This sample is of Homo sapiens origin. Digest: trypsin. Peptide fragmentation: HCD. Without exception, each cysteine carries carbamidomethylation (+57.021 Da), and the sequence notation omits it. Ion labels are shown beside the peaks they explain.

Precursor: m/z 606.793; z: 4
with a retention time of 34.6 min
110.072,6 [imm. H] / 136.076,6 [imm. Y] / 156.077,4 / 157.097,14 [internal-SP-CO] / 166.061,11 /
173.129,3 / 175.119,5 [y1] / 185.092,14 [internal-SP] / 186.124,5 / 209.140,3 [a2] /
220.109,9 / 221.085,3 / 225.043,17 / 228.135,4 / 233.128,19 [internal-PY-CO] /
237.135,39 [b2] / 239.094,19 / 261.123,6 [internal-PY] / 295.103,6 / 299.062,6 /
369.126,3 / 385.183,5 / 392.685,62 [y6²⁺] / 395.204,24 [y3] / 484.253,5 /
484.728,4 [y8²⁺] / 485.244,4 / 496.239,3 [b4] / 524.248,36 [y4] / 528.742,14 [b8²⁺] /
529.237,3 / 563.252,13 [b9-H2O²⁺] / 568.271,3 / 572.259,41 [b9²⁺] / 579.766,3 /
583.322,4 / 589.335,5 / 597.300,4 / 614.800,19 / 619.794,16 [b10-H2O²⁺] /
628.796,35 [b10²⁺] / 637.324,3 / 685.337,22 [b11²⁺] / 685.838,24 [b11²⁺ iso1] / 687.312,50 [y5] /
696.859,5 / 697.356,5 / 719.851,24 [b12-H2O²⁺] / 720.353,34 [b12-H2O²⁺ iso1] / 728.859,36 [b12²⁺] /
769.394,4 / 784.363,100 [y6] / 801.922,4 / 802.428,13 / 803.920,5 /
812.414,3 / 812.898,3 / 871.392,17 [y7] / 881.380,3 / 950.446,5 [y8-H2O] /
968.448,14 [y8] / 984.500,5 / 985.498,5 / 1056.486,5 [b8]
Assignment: VHQMM[Oxidation]REQSILSPSPYEGYR (medium, 65%); or VHQM[Oxidation]MREQSILSPSPYEGYR (very low, 35%)
These differ only in where the modification sits.
Protein match: Oxidative stress-induced growth inhibitor 1 (OSGIN1, Q9UJX0)
Protein positions: 340-359
Neutral mass: 2423.143 Da